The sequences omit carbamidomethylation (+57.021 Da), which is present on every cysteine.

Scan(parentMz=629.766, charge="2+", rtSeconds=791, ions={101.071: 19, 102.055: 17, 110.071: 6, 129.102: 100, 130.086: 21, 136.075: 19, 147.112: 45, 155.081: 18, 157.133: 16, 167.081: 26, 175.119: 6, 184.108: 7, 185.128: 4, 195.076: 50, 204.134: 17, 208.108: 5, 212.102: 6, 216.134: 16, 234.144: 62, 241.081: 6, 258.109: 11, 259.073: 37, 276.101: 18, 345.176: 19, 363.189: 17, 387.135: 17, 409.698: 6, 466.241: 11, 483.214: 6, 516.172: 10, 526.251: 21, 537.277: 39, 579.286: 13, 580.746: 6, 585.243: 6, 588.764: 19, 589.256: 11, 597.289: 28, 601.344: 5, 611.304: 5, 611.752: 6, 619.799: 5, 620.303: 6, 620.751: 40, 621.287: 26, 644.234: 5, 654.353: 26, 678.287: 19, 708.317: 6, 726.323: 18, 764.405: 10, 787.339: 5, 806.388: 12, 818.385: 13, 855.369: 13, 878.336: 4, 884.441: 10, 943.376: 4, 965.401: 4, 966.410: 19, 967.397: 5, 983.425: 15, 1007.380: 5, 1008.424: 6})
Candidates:
#1 QM[Oxidation]QEEAYESK: 99%
Modifications: oxidation on M2 | Molecular formula: C51H79N13O22S | Matched intensity: 60% | Bonds covered: 8 of 9 | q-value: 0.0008 | Order not fixed by the main ion series: Q1-M2
What each peak is: 147.112 y1, 234.144 y2, 363.189 y3, 526.251 y4, 597.289 y5, 726.323 y6, 855.369 y7, 983.425 y8, 276.101 b2, 129.102 y1-H2O, 130.086 y1-NH3, 216.134 y2-H2O, 345.176 y3-H2O, 579.286 y5-H2O, 708.317 y6-H2O, 966.410 y8-NH3, 483.214 y8-H2O^2, 212.102 b2-CH4SO, 259.073 b2-NH3, 387.135 b3-NH3, 516.172 b4-NH3, 644.234 b5-H2O, 878.336 b7-H2O, 1007.380 b8-H2O, 101.071 a1, 620.751 precursor-H2O^2, 258.109 int. QE, 102.055 E immonium, 136.075 Y immonium

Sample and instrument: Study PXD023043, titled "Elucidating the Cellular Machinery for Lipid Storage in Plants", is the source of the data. This sample is of Nicotiana benthamiana origin. Digestion of the proteins employed trypsin. The measurements were made on Q Exactive.